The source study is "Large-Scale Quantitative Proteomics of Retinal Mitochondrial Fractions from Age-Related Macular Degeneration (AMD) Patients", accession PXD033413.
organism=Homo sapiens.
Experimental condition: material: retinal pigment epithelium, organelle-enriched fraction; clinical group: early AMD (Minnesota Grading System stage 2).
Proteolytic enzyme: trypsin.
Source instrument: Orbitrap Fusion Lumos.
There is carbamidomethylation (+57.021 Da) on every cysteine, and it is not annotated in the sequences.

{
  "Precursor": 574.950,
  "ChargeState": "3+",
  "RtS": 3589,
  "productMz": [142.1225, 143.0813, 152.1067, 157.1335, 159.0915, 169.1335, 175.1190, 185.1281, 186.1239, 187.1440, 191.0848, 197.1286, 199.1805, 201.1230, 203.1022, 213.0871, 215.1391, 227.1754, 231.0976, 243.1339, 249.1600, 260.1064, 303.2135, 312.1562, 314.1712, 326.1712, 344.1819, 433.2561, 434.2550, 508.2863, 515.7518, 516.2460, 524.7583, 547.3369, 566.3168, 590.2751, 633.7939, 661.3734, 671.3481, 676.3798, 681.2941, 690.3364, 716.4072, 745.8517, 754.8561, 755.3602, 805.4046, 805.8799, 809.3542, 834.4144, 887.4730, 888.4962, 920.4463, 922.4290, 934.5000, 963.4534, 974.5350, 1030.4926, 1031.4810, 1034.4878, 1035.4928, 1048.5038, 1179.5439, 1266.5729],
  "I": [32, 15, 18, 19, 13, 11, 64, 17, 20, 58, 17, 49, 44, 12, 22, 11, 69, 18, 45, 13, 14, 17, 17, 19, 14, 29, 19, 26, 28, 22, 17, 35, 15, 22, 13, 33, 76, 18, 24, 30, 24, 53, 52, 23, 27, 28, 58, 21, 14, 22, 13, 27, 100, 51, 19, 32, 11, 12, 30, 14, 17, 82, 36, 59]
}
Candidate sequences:
1. LTELSMQDEELMKR - 0.99
Mods: none; Chemical formula: C71H123N19O26S2; Monoisotopic mass: 1721.8328 Da; Share of listed intensity explained: 60%; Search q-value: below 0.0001; Source protein: Mitochondrial import inner membrane translocase subunit Tim10 (TIMM10, P62072); Location: 69-82; Species: Homo sapiens; Precursor neutral mass: 1721.828 Da
Fragment matches: y1 175.1190, a2 187.1440, b2-H2O 197.1286, internal LS 201.1230, internal TE-CO 203.1022, internal TE-H2O 213.0871, b2 215.1391, internal TE 231.0976, internal EL 243.1339, internal MQ 260.1064, y2 303.2135, b3-H2O 326.1712, b3 344.1819, y3 434.2550, y8-H2O(2+) 515.7518, y8-NH3(2+) 516.2460, y8(2+) 524.7583, y4 547.3369, y9(2+) 590.2751, y10(2+) 633.7939, y5 676.3798, y11(2+) 690.3364, y12-H2O(2+) 745.8517, y12(2+) 754.8561, y12(2+)+i 755.3602, y7 920.4463, y8-H2O 1030.4926, y8-NH3 1031.4810, y8 1048.5038, y9 1179.5439, y10 1266.5729